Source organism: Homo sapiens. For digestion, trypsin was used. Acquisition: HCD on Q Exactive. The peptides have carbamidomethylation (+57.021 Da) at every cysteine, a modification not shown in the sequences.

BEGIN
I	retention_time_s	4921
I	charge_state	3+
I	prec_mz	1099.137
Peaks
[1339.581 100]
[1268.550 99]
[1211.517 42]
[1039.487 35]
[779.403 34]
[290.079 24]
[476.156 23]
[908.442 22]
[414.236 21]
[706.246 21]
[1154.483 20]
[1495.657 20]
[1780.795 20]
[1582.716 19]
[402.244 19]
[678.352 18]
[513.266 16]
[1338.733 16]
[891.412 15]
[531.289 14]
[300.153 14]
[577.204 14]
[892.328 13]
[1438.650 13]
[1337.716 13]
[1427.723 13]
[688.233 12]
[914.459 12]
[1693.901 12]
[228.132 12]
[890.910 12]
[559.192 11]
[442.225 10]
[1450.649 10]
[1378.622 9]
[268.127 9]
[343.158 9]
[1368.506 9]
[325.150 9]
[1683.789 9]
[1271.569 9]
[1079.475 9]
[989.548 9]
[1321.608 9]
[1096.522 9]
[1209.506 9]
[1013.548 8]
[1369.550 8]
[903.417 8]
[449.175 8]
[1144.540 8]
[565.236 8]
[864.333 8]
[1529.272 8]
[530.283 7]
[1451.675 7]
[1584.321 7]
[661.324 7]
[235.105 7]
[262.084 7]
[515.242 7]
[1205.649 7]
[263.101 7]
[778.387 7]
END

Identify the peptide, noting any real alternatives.
CEWTEWFDVDFPTSGVAGGDMETFENIR
Match confidence: very strong

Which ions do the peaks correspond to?
228.132: NI internal
235.105: FD-CO internal
262.084: a(2)
263.101: FD internal
290.079: b(2)
343.158: PTSG internal
402.244: y(3)
442.225: PTSGV internal
476.156: b(3)
513.266: y(4)-H2O
531.289: y(4)
559.192: b(4)-H2O
577.204: b(4)
661.324: y(5)-NH3
678.352: y(5)
688.233: b(5)-H2O
706.246: b(5)
779.403: y(6)
864.333: a(6)
890.910: y(17)++
891.412: y(7)-NH3
892.328: b(6)
908.442: y(7)
1039.487: y(8)
1211.517: y(10)
1268.550: y(11)
1321.608: y(12)-H2O
1339.581: y(12)
1368.506: b(10)
1438.650: y(13)
1495.657: y(14)
1582.716: y(15)
1683.789: y(16)
1780.795: y(17)

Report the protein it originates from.
Mucin-5B (MUC5B, Q9HC84), residues 1788 to 1815.

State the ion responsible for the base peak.
The ion observed at m/z 1339.581 is y(12). It represents the last 12 residues (AGGDMETFENIR), charge 1+.

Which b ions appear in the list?
b2, b3, b4, b5, b6 and b10.